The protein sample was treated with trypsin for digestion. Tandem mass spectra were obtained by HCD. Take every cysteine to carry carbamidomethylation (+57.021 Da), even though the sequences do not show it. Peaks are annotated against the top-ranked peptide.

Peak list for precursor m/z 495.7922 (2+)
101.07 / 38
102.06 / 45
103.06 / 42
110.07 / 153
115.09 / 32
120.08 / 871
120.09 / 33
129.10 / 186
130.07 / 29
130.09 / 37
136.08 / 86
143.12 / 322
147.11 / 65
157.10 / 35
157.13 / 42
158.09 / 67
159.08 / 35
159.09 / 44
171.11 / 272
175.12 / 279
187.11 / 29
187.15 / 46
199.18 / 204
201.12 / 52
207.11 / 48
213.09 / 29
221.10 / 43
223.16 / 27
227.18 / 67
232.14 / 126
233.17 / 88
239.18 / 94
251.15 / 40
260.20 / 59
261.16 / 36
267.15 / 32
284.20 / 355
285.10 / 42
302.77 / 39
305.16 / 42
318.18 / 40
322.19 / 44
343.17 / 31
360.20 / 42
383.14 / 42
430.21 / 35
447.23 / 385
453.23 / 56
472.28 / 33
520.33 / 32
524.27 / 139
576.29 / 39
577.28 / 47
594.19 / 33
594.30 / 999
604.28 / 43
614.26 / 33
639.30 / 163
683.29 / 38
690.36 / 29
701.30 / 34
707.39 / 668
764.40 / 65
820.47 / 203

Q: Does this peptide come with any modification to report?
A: No modifications to list.

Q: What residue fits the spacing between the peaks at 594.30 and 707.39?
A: The gap amounts to 113.09; the matching residue is leucine or isoleucine (L/I) at residue mass 113.08.

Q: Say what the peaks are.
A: {"imm. Q": 101.07, "imm. F": 120.08, "a_2+": 143.12, "y_1-NH3+": 158.09, "b_2+": 171.11, "y_1+": 175.12, "internal-LL-CO": 199.18, "internal-LL": 227.18, "y_2+": 232.14, "internal-LF-CO": 233.17, "internal-LF": 261.16, "b_3+": 284.20, "y_3-NH3+": 343.17, "y_3+": 360.20, "y_4-NH3+": 430.21, "y_4+": 447.23, "y_5-H2O+": 576.29, "y_5-NH3+": 577.28, "y_5+": 594.30, "y_6-NH3+": 690.36, "y_6+": 707.39, "y_7+": 820.47}

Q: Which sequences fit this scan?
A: GLLLFSQGR
Match confidence: firm, 99%
Next best: none found